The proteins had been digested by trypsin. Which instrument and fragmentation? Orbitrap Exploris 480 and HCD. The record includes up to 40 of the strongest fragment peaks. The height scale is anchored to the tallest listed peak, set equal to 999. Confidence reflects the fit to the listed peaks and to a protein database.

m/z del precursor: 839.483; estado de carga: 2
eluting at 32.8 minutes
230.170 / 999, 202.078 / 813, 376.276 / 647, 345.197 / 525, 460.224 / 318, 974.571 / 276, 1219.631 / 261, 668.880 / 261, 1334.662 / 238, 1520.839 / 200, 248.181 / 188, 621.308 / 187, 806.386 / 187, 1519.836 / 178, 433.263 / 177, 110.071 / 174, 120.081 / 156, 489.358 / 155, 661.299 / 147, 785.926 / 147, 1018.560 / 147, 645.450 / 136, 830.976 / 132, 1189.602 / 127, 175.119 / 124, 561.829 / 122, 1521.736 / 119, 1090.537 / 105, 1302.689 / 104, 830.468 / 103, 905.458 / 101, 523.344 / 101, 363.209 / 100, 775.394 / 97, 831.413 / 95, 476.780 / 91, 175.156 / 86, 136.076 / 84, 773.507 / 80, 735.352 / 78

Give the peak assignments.
120.08 is imm F; 230.17 is cleaved tag; 376.28 is y1; 489.36 is y2; 621.31 is b3; 645.45 is y4; 735.35 is b4; 773.51 is y5; 806.39 is b5; 830.98 is p-NH3++; 905.46 is b6; 1090.54 is b8; 1189.60 is b9; 1302.69 is b10

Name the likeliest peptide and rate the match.
  [TMT6plex]-FEDNAVQGVIK[TMT6plex] [0.99]

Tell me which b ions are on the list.
b3, b4, b5, b6, b8, b9 and b10.

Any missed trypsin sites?
It has none.

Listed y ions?
y1, y2, y4 and y5.